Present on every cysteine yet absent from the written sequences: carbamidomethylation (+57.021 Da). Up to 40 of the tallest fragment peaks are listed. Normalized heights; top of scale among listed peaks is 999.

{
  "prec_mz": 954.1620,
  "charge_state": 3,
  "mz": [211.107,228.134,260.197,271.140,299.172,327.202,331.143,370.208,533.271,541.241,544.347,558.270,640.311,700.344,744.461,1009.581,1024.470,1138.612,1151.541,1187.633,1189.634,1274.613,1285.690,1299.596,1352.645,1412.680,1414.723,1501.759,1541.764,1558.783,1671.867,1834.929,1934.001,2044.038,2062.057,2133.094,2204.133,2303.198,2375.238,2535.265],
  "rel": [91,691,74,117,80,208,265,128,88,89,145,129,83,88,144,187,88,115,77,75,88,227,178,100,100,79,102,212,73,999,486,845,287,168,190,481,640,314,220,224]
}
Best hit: LNVCAVAAQVYIGSEFEHQSIGNIIK (prob. 99%)
Molecular formula: C127H202N34O39S
Precursor error: +1.8 ppm
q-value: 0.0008
Protein match: 3-hydroxy-5-phosphonooxypentane-2,4-dione thiolase (lsrF, A0A7H8UDP2)
Position in protein: 133-158
Observed mass: 2859.464 Da
Peak identities: 211.107 (b2-NH3); 228.134 (b2); 260.197 (y2); 271.140 (internal-AAQ); 299.172 (internal-AQV); 327.202 (b3); 331.143 (internal-VCA); 370.208 (internal-VAAQ); 541.241 (b5-NH3); 544.347 (y5); 558.270 (b5); 640.311 (b6-NH3); 744.461 (y7); 1009.581 (y9); 1138.612 (y10); 1285.690 (y11); 1414.723 (y12); 1501.759 (y13); 1541.764 (y14-NH3); 1558.783 (y14); 1671.867 (y15); 1834.929 (y16); 1934.001 (y17); 2044.038 (y18-H2O); 2062.057 (y18); 2133.094 (y19); 2204.133 (y20); 2303.198 (y21)

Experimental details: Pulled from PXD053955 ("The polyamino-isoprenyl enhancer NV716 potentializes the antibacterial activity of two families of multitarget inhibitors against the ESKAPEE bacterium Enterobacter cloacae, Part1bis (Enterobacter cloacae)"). The sample comes from Enterobacter cloacae. Sample details: strain: ATCC 23355; material: cell lysate; extract: streptavidin enrichment of click-labelled proteins. Protein cleavage by trypsin. Spectra were acquired on Q Exactive Plus. These are deconvoluted peaks, so an ion of higher charge, the precursor included, can appear at its 1+ m/z.